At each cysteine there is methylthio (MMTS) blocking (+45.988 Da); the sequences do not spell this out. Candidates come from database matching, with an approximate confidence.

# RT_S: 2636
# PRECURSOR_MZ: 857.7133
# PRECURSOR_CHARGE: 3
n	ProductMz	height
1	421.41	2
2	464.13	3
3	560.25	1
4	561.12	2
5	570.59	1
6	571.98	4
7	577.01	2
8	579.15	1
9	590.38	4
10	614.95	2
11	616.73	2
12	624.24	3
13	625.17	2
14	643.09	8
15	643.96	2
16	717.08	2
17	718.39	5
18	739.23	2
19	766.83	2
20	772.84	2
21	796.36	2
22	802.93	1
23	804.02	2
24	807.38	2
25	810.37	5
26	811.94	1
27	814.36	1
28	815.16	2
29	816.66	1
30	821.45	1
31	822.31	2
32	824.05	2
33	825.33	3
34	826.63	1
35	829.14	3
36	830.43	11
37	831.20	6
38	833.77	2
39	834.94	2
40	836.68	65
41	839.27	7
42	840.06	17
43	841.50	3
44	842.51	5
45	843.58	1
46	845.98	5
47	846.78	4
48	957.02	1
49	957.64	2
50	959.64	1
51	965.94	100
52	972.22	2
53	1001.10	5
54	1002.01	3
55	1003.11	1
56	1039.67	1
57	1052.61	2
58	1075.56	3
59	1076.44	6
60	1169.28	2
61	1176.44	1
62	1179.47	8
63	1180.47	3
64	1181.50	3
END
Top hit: M[+15.9949]SGECAPNVSVSVSTSHTTISGGGSR via the M+1 peak
Match probability: 0.35
Fragment assignments:
ion	m/z
y17++	810.37
y20++	965.94
y21++	1001.10
y22++	1075.56

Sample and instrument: Species listed for the study: Caenorhabditis elegans and Homo sapiens. Sample details: material: whole worms; extract: anti-HA immunoprecipitate; method: Orbitrap Fusion, CID ion trap. The proteins were cleaved with trypsin. Spectra were acquired by CID fragmentation. MS2 resolution: low (0.5 m/z tolerance).